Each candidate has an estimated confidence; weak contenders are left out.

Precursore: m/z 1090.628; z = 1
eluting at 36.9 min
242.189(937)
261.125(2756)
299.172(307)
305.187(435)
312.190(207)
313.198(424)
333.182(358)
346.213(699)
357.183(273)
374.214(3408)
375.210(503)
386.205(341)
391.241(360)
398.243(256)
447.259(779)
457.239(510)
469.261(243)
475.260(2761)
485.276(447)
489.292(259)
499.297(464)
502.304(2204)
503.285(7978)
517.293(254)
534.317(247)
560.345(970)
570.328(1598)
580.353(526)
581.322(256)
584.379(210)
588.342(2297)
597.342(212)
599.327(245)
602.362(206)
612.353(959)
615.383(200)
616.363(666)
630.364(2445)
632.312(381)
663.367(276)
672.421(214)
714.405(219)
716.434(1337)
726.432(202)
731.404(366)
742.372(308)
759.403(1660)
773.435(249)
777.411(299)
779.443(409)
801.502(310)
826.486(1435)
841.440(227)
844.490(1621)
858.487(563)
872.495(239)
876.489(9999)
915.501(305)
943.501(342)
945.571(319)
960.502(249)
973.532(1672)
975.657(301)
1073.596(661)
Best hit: TLPYIKQEV (very high)
Modifications: none
Formula: C51H83N11O15
Calculated monoisotopic mass: 1089.6070 Da
Explained intensity: 80%
Bonds covered: 7 of 8
Stretches of unproven order: T1-L2
Identified fragments:
mz,ion
242.189,int IK
261.125,int PY
312.190,b3
357.183,y3-H2O
374.214,int LPY
386.205,int KQE
447.259,a4
457.239,b4-H2O
475.260,b4
485.276,y4-H2O
502.304,int PYIK
503.285,y4
560.345,a5
570.328,b5-H2O
588.342,b5
599.327,y5-NH3
616.363,y5
630.364,int PYIKQ
716.434,b6
759.403,int PYIKQE
779.443,y6
826.486,b7-H2O
844.490,b7
858.487,y7-H2O
876.489,y7
973.532,b8
1073.596,precursor-NH3

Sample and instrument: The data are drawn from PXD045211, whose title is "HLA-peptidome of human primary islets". Taxon: Homo sapiens. Sample conditions: material: pancreatic islets; clinical group: non-diabetic donor; treatment: none (untreated); extract: HLA class I-bound peptides (W6/32 immunoprecipitation). Digestion protocol: none (no protease). The peptides were measured on timsTOF SCP.